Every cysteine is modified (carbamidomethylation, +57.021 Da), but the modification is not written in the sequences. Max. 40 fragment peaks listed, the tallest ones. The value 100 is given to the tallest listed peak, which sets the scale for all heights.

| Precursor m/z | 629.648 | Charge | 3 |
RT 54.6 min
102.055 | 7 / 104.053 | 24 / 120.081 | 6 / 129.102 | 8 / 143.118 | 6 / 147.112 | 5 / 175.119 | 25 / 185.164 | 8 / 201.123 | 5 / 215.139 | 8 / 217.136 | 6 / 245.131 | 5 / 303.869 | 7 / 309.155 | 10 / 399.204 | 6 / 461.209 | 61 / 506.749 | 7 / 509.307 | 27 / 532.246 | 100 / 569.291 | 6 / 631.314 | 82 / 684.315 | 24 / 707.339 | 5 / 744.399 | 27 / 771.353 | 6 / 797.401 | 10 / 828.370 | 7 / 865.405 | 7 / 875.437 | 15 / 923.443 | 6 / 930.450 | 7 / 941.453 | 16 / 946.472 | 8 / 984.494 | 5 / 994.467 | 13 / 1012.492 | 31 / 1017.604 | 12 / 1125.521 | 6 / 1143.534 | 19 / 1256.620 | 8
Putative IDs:
1. (pyro)-QKSELSDGIAMLVAGNDR - 0.99
Modified residues: cyclisation to pyroglutamate on the N-terminus
Molecular formula: C78H131N23O29S
Monoisotopic mass: 1885.9204 Da
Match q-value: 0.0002
Organism: Homo sapiens
Observed mass: 1885.922 Da
Annotation:
y1+	175.12
y4+	461.21
y5+	532.25
y6+	631.31
y7+	744.40
y8+	875.44
y9+	946.47
b5+	569.29
b7+	771.35
b8+	828.37
b9+	941.45
b10+	1012.49
b10++	506.75
b11+	1143.53
b12+	1256.62
b3-H2O+	309.16
b9-H2O+	923.44
b11-H2O+	1125.52
a10+	984.49
internal-LS	201.12
internal-ML-CO	217.14
internal-ML	245.13
imm E	102.06
imm M	104.05

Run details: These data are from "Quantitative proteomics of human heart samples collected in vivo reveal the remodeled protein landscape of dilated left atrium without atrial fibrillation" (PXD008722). In terms of species, the sample is from Homo sapiens. Sample details: material: right atrium biopsy; clinical group: mitral valve regurgitation; fraction: 11. Digestion: trypsin. The instrument was Q Exactive, and the fragmentation method was HCD.